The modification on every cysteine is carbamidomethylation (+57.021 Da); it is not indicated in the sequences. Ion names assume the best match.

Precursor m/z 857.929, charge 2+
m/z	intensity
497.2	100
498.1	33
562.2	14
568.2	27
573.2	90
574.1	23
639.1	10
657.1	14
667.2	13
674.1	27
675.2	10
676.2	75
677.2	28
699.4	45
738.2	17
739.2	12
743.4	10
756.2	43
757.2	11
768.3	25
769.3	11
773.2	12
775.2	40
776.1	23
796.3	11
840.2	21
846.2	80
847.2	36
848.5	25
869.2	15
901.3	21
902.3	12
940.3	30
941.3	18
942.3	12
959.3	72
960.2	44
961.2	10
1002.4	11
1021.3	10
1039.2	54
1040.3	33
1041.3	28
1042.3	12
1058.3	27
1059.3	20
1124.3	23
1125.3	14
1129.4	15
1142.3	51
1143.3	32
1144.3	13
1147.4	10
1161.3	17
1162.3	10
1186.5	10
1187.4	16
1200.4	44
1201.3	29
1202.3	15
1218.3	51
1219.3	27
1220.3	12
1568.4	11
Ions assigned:
562.2 → y6
676.2 → y7
775.2 → y8
846.2 → y9
959.3 → y10
1058.3 → y11
1187.4 → y12
699.4 → y14²⁺
657.1 → b6
756.2 → b7
869.2 → b8
940.3 → b9
1039.2 → b10
639.1 → b6-H2O
738.2 → b7-H2O
1021.3 → b10-H2O
677.2 → y7 13C
776.1 → y8 13C
847.2 → y9 13C
960.2 → y10 13C
1040.3 → b10 13C
1059.3 → y11 13C
Proposed peptide: DDSPLEVIAVNDSGGVK [high, 99%]
Mods: none
Elemental formula: C72H119N19O29
Theoretical neutral mass: 1713.8421 Da
Intensity explained: 43%
Bond coverage: 8 of 16
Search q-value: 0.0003
Source protein: Glyceraldehyde-3-phosphate dehydrogenase (KP509_32G068400, A0A8T2QUK8)

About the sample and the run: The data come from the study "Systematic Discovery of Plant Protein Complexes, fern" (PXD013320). The sample was prepared from Ceratopteris richardii. Experimental condition: run type: fraction series; material: frond extract; extract: native extract, size exclusion chromatography. Digestion was done with trypsin. Instrument for these spectra: Orbitrap Fusion. Fragments were measured at unit resolution, so match them within 0.5 m/z.